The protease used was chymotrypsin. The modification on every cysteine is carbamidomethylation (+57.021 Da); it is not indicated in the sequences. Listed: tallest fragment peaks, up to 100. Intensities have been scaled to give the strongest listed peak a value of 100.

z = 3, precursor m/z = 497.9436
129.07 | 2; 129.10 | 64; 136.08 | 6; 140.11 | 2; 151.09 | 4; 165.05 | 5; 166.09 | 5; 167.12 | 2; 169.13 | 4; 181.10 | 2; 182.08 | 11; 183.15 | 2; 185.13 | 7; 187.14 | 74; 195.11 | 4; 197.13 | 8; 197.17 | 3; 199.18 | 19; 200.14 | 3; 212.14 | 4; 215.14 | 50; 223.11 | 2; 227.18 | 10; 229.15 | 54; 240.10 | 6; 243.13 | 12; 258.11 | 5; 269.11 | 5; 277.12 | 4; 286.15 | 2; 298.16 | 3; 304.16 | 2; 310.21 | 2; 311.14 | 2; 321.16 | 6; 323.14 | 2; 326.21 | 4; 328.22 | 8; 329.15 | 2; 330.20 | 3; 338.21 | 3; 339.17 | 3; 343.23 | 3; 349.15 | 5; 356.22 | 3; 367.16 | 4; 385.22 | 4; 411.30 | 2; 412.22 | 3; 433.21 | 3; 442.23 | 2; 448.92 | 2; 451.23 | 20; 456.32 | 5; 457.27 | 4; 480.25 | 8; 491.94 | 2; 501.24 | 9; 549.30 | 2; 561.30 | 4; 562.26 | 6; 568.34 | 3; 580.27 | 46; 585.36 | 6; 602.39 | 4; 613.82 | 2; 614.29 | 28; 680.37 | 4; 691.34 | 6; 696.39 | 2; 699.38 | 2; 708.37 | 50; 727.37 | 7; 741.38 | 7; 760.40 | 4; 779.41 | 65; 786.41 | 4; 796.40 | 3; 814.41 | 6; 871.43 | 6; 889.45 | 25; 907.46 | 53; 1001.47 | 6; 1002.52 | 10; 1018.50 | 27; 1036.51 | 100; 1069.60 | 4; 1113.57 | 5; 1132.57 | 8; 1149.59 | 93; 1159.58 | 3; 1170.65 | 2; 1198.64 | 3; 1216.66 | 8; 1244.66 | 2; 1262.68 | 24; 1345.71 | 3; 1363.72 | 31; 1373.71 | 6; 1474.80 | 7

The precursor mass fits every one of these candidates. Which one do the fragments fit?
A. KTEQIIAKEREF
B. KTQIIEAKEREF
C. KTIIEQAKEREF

C fits best. b and y ions matched: 7 for A, 7 for B and 13 for C.

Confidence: very strong, 99%
Peaks accounted for: 166.09 -> y1, 187.14 -> int. TI-CO, 197.13 -> int. TI-H2O, 199.18 -> int. II-CO, 200.14 -> int. AK, 212.14 -> b2-H2O, 215.14 -> int. TI, 227.18 -> int. II, 240.10 -> int. EQ-H2O, 243.13 -> int. IE, 258.11 -> int. EQ, 277.12 -> y2-H2O, 286.15 -> int. ER, 310.21 -> int. TII-H2O, 311.14 -> int. EQA-H2O, 326.21 -> b3-NH3, 328.22 -> int. TII, 329.15 -> int. EQA, 338.21 -> int. IIE-H2O, 343.23 -> b3, 356.22 -> int. IIE, 442.23 -> int. IEQA, 451.23 -> y3, 456.32 -> b4, 457.27 -> int. TIIE, 491.94 -> precursor-H2O 3+, 562.26 -> y4-H2O, 568.34 -> b5-NH3, 580.27 -> y4, 585.36 -> b5, 691.34 -> y5-NH3, 696.39 -> b6-NH3, 708.37 -> y5, 779.41 -> y6, 889.45 -> y7-H2O, 907.46 -> y7, 1018.50 -> y8-H2O, 1036.51 -> y8, 1132.57 -> y9-NH3, 1149.59 -> y9, 1244.66 -> y10-H2O, 1262.68 -> y10, 1345.71 -> y11-H2O, 1363.72 -> y11